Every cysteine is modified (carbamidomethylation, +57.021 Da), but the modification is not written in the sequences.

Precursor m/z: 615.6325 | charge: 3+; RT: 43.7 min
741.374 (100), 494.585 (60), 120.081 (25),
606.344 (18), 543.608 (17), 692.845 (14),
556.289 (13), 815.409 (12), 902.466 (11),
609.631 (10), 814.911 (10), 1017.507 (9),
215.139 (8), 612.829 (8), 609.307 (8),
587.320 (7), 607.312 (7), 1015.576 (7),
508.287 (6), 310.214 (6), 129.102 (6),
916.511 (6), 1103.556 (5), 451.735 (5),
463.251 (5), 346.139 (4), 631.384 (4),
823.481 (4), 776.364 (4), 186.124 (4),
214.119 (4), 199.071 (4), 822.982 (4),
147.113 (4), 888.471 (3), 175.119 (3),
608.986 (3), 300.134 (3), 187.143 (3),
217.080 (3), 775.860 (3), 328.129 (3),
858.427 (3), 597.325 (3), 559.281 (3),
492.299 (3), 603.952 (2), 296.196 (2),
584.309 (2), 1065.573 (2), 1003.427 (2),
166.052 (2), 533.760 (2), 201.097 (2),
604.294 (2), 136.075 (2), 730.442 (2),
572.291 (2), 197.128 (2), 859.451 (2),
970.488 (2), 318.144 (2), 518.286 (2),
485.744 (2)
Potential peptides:
1. ESFPCIWYTRNMIK (almost certain)
Modified residues: only the fixed ones; Chemical formula: C84H125N21O22S2; Share of listed intensity explained: 61%; Cleavages seen: 8 of 13; Observed mass: 1843.876 Da
Fragment annotation: imm. F at 120.081 | y1-H2O at 129.102 | imm. Y at 136.075 | y1 at 147.113 | b2-H2O at 199.071 | b2 at 217.080 | b3-H2O at 346.139 | y7^2+ at 463.251 | y11^3+ at 494.585 | y12^3+ at 543.608 | y8^2+ at 556.289 | prec-H2O^3+ at 609.631 | y9^2+ at 612.829 | y10^2+ at 692.845 | y11^2+ at 741.374 | y12^2+ at 814.911 | y12^2+ isotope at 815.409 | y13^2+ at 858.427

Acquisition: The sample: run type: standard. Fragmentation was done with HCD. The peptides are synthetic standards.